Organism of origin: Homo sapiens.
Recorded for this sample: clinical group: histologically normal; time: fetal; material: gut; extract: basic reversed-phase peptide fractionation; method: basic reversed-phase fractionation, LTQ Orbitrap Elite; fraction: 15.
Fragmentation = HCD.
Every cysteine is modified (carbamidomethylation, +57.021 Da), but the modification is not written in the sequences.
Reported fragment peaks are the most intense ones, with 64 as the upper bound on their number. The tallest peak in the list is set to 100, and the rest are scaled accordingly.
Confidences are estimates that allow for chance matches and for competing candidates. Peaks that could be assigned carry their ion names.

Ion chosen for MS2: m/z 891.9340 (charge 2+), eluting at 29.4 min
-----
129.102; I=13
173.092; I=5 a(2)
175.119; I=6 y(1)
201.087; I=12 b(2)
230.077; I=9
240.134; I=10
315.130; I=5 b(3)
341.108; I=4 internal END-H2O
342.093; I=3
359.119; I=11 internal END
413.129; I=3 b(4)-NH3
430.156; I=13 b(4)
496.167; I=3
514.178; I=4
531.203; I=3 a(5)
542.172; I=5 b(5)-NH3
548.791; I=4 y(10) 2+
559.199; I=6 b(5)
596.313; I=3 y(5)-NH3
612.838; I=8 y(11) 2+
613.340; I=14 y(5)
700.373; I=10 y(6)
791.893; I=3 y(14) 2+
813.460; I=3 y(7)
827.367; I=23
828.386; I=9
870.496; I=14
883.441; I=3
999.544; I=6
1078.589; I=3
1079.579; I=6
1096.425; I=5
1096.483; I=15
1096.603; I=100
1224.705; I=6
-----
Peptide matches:
* AENDEKPEGLSPNLNR | 99%
Mods: none | Chemical formula: C73H119N23O29 | Monoisotopic mass: 1781.8544 Da | Mass error: -0.5 ppm | Intensity explained: 34% | Backbone bonds with an ion: 9 of 15 | Order taken from the database: A1-E2, P7-G9, P12-N15